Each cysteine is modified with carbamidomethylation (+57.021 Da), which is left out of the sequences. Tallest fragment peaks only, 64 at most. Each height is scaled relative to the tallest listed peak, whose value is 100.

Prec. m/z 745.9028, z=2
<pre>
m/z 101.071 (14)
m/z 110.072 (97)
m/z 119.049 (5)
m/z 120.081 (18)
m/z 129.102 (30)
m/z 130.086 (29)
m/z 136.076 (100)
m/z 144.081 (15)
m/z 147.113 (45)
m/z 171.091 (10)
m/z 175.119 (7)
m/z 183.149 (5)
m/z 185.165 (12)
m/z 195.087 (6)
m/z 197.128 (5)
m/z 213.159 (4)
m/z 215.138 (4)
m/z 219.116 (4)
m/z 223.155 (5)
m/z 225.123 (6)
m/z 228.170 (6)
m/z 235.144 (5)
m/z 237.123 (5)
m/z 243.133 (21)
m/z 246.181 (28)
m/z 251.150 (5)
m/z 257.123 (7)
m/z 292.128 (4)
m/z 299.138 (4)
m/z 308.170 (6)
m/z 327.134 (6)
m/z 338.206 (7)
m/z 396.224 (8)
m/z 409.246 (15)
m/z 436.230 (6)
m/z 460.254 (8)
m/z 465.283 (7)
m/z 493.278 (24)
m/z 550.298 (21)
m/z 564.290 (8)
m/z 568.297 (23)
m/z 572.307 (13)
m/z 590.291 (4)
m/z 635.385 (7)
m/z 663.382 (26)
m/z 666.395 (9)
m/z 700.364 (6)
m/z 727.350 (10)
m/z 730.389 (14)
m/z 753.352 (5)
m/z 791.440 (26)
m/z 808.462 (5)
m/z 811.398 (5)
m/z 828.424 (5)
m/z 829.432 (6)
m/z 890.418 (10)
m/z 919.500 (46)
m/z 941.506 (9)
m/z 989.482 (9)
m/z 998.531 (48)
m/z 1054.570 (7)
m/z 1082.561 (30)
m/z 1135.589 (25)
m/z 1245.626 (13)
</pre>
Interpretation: [Formyl]-LTLHGLQQYYVK 80%
Measured neutral mass: 1489.791 Da
Fragment assignments:
<pre>
m/z 101.071 (14) = immonium Q
m/z 110.072 (97) = immonium H
m/z 119.049 (5) = n/a
m/z 120.081 (18) = n/a
m/z 129.102 (30) = y1-H2O+
m/z 130.086 (29) = y1-NH3+
m/z 136.076 (100) = immonium Y
m/z 144.081 (15) = n/a
m/z 147.113 (45) = y1+
m/z 171.091 (10) = n/a
m/z 175.119 (7) = n/a
m/z 183.149 (5) = n/a
m/z 185.165 (12) = n/a
m/z 195.087 (6) = internal HG
m/z 197.128 (5) = n/a
m/z 213.159 (4) = n/a
m/z 215.138 (4) = a2+
m/z 219.116 (4) = n/a
m/z 223.155 (5) = internal LH-CO
m/z 225.123 (6) = b2-H2O+
m/z 228.170 (6) = y2-H2O+
m/z 235.144 (5) = n/a
m/z 237.123 (5) = n/a
m/z 243.133 (21) = b2+
m/z 246.181 (28) = y2+
m/z 251.150 (5) = internal LH
m/z 257.123 (7) = internal QQ
m/z 292.128 (4) = internal QY
m/z 299.138 (4) = internal YY-CO
m/z 308.170 (6) = internal LHG
m/z 327.134 (6) = internal YY
m/z 338.206 (7) = b3-H2O+
m/z 396.224 (8) = b7++
m/z 409.246 (15) = y3+
m/z 436.230 (6) = internal HGLQ
m/z 460.254 (8) = b8++
m/z 465.283 (7) = a4+
m/z 493.278 (24) = b4+
m/z 550.298 (21) = b5+
m/z 564.290 (8) = n/a
m/z 568.297 (23) = y9++
m/z 572.307 (13) = y4+
m/z 590.291 (4) = n/a
m/z 635.385 (7) = a6+
m/z 663.382 (26) = b6+
m/z 666.395 (9) = n/a
m/z 700.364 (6) = y5+
m/z 727.350 (10) = n/a
m/z 730.389 (14) = n/a
m/z 753.352 (5) = n/a
m/z 791.440 (26) = b7+
m/z 808.462 (5) = n/a
m/z 811.398 (5) = y6-NH3+
m/z 828.424 (5) = y6+
m/z 829.432 (6) = n/a
m/z 890.418 (10) = n/a
m/z 919.500 (46) = b8+
m/z 941.506 (9) = y7+
m/z 989.482 (9) = n/a
m/z 998.531 (48) = y8+
m/z 1054.570 (7) = a9+
m/z 1082.561 (30) = b9+
m/z 1135.589 (25) = y9+
m/z 1245.626 (13) = b10+
</pre>

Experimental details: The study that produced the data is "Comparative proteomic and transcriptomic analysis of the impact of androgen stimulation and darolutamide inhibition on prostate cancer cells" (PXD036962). The biological material was derived from Homo sapiens. Sample conditions: strain: VCaP; material: prostate cancer cell line. Digestion of the proteins employed trypsin. Spectra from Q Exactive Plus, fragmentation method HCD.